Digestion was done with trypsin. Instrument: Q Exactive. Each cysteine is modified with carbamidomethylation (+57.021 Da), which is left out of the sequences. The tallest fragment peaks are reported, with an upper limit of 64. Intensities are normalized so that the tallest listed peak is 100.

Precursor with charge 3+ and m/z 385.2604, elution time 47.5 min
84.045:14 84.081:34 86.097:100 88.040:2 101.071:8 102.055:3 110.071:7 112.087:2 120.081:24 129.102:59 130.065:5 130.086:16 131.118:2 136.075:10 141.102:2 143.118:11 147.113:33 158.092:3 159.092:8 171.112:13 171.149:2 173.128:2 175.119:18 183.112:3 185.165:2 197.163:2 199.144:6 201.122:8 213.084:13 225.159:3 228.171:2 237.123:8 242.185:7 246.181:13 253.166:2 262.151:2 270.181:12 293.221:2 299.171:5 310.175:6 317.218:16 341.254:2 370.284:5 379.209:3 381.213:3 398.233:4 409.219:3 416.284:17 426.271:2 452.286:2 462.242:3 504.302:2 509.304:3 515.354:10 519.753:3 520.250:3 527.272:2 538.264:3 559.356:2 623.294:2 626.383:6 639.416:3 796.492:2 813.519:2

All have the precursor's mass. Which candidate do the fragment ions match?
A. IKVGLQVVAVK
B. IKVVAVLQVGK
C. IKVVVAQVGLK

The peptide is IKVGLQVVAVK (A). A count of matched b and y ions gives 9 for A, 4 for B and 6 for C.

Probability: 0.99
Peak annotations: y1 147.113 | y2 246.181 | y3 317.218 | y4 416.284 | y5 515.354 | y8 813.519 | b2 242.185 | b3 341.254 | b6 639.416 | y1-H2O 129.102 | y1-NH3 130.086 | y2-H2O 228.171 | y6-NH3 626.383 | y8-NH3 796.492 | b2-NH3 225.159 | int(VGL) 270.181 | int(GLQ) 299.171 | imm Q-NH3 84.045 | imm K-NH3 84.081 | imm L/I 86.097 | imm Q 101.071